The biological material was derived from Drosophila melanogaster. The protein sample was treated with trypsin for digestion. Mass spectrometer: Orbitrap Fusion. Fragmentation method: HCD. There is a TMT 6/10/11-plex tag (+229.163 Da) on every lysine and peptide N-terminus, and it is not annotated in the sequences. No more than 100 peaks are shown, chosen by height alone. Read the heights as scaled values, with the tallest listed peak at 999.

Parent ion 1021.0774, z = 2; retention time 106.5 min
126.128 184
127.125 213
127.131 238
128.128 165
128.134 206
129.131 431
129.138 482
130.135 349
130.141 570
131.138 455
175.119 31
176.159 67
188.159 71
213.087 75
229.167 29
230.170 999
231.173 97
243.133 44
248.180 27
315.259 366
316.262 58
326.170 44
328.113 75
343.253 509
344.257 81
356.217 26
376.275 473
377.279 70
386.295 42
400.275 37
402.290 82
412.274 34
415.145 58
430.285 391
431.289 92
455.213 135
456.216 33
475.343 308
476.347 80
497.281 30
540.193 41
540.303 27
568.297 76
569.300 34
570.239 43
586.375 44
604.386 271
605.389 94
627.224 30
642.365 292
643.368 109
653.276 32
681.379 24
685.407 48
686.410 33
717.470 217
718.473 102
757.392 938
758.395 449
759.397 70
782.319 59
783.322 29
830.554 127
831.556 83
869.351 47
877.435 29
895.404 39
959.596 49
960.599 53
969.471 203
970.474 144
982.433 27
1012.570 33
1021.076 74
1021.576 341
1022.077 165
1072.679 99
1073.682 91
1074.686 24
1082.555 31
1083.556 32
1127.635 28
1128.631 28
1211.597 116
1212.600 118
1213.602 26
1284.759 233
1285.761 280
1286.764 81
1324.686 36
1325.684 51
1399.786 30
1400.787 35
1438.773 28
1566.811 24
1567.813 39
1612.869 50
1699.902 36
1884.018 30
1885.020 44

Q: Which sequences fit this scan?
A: ISPDDPDLEIIEVK (prob. 0.99)

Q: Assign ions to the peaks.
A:
376.275 → y1
475.343 → y2
604.386 → y3
717.470 → y4
830.554 → y5
959.596 → y6
1072.679 → y7
1284.759 → y9
1399.786 → y10
343.253 → b1
430.285 → b2
642.365 → b4
757.392 → b5
969.471 → b7
1082.555 → b8
1211.597 → b9
1324.686 → b10
1566.811 → b12
586.375 → y3-H2O
412.274 → b2-H2O
315.259 → a1
402.290 → a2
1012.570 → precursor-NH3^2
1021.076 → precursor^2
213.087 → internal-PD
243.133 → internal-LE
326.170 → internal-PDL
328.113 → internal-PDD
356.217 → internal-LEI
415.145 → internal-SPDD
455.213 → internal-PDLE
540.193 → internal-PDDPD
568.297 → internal-PDLEI
653.276 → internal-PDDPDL
681.379 → internal-PDLEII
230.170 → cleaved tag
126.128 → reporter ion
127.125 → reporter ion
127.131 → reporter ion
128.128 → reporter ion
128.134 → reporter ion
129.131 → reporter ion
129.138 → reporter ion
130.135 → reporter ion
130.141 → reporter ion
131.138 → reporter ion
231.173 → cleaved tag+i
316.262 → a1+i
344.257 → b1+i
377.279 → y1+i
431.289 → b2+i
456.216 → internal-PDLE+i
476.347 → y2+i
569.300 → internal-PDLEI+i
605.389 → y3+i
643.368 → b4+i
718.473 → y4+i
758.395 → b5+i
759.397 → b5+2i
831.556 → y5+i
960.599 → y6+i
970.474 → b7+i
1073.682 → y7+i
1074.686 → y7+2i
1083.556 → b8+i
1212.600 → b9+i
1213.602 → b9+2i
1285.761 → y9+i
1286.764 → y9+2i
1325.684 → b10+i
1400.787 → y10+i
1567.813 → b12+i

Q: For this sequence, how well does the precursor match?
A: Theoretical m/z = 1021.0771, thus error = +0.3 ppm.